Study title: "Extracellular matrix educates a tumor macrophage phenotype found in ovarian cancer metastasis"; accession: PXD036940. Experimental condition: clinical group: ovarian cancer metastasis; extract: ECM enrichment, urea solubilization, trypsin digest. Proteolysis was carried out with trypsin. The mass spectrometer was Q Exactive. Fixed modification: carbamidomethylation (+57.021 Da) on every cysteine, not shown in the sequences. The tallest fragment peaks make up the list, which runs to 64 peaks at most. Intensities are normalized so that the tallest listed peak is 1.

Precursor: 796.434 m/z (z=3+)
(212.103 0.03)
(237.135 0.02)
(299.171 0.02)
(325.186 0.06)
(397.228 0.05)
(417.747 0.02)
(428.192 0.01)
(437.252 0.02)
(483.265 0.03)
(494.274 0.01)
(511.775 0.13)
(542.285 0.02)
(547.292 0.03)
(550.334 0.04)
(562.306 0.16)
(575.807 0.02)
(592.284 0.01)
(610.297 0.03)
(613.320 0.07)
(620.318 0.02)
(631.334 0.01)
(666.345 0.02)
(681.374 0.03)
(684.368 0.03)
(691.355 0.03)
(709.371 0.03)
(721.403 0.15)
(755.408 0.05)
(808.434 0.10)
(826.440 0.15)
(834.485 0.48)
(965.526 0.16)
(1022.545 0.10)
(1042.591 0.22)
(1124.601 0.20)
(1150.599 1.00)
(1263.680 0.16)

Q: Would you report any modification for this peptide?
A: No, nothing to report.

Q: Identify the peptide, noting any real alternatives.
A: HVTVIGGGLMGAGIAQVAAATGHTVV
ID confidence: near certain, 99%
Other contenders: none close

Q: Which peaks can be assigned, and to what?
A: 613.320 = y6 | 684.368 = y7 | 755.408 = y8 | 826.440 = y9 | 1124.601 = y12 | 237.135 = b2 | 437.252 = b4 | 550.334 = b5 | 721.403 = b8 | 834.485 = b9 | 417.747 = b9++ | 965.526 = b10 | 483.265 = b10++ | 1022.545 = b11 | 511.775 = b11++ | 547.292 = b12++ | 1150.599 = b13 | 575.807 = b13++ | 1263.680 = b14 | 494.274 = y5-H2O | 666.345 = y7-H2O | 808.434 = y9-H2O | 299.171 = AQV internal

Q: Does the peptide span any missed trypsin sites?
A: Count: 0.